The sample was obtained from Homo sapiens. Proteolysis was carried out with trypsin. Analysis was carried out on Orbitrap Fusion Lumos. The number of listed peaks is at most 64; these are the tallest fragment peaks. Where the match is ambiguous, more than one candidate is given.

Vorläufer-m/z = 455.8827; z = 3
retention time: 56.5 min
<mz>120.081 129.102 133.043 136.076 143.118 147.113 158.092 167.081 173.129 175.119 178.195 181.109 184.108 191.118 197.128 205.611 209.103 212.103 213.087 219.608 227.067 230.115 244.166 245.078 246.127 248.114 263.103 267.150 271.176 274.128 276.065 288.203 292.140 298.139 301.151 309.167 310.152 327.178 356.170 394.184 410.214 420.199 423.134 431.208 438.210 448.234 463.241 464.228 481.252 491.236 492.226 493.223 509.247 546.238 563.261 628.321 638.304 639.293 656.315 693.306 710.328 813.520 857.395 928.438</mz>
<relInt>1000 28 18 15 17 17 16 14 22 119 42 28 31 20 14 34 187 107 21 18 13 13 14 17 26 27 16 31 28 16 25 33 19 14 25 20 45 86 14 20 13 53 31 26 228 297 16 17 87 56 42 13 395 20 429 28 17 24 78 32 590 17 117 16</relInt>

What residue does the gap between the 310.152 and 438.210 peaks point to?
The gap comes to 128.058. The residue that fits is glutamine (Q), residue mass 128.059.

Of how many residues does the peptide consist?
Peptide length = 11 residues.

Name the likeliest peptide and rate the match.
HATQAFFDC[Carbamidomethyl]LR
Confidence: 99%

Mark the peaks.
Imm-F	120.081
Imm-C(cam)	133.043
y1-NH3	158.092
y1	175.119
a2	181.109
b2	209.103
TQ-H2O internal	212.103
b4(2+)	219.608
TQ internal	230.115
FD internal	263.103
y2-NH3	271.176
DC[Carbamidomethyl] internal	276.065
y2	288.203
b3-H2O	292.140
ATQ internal	301.151
b3	310.152
a4	410.214
b4-H2O	420.199
FDC[Carbamidomethyl] internal	423.134
y3-NH3	431.208
b4	438.210
y3	448.234
a5	481.252
b5-H2O	491.236
b5	509.247
y4-NH3	546.238
y4	563.261
a6	628.321
b6-H2O	638.304
b6-NH3	639.293
b6	656.315
y5-NH3	693.306
y5	710.328
y6	857.395
y7	928.438

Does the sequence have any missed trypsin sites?
Zero missed sites.

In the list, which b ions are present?
b2, b3, b4, b5 and b6.

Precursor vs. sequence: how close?
With a calculated m/z of 455.8838, the error comes to -2.4 ppm.